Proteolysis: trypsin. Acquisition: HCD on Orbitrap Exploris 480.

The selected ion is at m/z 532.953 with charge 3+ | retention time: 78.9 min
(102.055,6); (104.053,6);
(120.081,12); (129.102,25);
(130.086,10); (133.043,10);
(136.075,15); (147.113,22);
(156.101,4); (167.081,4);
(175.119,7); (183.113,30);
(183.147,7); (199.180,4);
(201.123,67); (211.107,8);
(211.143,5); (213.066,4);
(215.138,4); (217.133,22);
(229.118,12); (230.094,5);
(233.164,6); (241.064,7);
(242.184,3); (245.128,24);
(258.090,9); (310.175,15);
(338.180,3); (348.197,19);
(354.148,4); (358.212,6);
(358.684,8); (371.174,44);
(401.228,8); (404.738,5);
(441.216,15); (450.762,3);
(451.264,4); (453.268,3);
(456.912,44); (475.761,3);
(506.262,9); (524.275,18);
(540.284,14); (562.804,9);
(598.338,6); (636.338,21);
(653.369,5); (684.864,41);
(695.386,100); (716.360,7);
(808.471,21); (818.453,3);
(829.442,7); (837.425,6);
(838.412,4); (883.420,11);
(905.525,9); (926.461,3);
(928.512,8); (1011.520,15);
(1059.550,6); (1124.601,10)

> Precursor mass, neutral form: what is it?
1595.837 Da; that is (m/z − 1.00728) times 3.

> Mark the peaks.
147.11 (y1); 310.18 (y2); 441.22 (y3); 540.28 (y4); 653.37 (y5); 883.42 (y7); 1011.52 (y8); 506.26 (y8++); 1124.60 (y9); 562.80 (y9++); 636.34 (y10++); 684.86 (y11++); 456.91 (y11+++); 229.12 (b2); 829.44 (b7); 129.10 (y1-H2O); 130.09 (y1-NH3); 211.11 (b2-H2O); 926.46 (b8-H2O); 102.06 (a1); 201.12 (a2); 358.21 (internal PFI); 716.36 (internal PFIKDD); 104.05 (imm M); 120.08 (imm F); 136.08 (imm Y)

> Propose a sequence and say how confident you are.
EVPFIKDDIVMYK
Posterior probability: 90%
Probably co-isolated: C[+57.0215]PLPFLYR (2+, m/z 533.28): 175.12 (y1); 258.09 (b2); 338.18 (y2); 371.17 (b3); 451.26 (y3); 598.34 (y4); 695.39 (y5); 808.47 (y6); 905.53 (y7)